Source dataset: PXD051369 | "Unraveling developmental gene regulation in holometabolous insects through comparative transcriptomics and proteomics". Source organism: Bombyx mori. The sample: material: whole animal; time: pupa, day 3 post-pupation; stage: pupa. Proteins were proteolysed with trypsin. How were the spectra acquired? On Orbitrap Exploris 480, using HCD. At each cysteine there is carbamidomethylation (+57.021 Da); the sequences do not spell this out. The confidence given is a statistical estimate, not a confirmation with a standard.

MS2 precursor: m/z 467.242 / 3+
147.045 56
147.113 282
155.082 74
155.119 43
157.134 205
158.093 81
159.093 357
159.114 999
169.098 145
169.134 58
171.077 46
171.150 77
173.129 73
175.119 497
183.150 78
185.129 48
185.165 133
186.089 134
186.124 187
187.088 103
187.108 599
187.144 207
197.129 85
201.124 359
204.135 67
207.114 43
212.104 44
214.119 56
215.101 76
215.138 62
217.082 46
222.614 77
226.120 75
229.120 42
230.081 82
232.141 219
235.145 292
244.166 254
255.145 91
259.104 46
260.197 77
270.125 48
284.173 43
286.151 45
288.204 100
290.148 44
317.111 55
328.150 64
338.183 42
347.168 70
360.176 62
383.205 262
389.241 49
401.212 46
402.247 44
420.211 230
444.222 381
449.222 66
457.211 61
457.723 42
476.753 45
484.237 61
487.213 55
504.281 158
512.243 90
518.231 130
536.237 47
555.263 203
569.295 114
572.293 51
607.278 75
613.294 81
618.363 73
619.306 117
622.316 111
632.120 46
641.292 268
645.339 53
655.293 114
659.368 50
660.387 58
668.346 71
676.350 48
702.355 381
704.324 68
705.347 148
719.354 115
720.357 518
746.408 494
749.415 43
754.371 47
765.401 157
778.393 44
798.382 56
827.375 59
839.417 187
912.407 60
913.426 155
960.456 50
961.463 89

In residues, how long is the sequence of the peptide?
13 residues in total.

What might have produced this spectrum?
YVANIHGNEAVGR
Estimated confidence: high
Other contenders: none

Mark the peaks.
y1-NH3 158.093, y1 175.119, y2 232.141, a2 235.145, y4 402.247, y8++ 420.211, y9++ 476.753, y11++ 569.295, y6 645.339, y7 702.355, y8 839.417

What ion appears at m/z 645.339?
The identity of the m/z 645.339 peak is y6: the last 6 residues (NEAVGR), charge 1+.

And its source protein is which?
Peptidase M14 domain-containing protein (A0A8R2LVP7), residues 110 to 122 (shared; other genes: 5).

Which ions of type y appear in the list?
y1, y2, y4, y6, y7, y8, y9 and y11.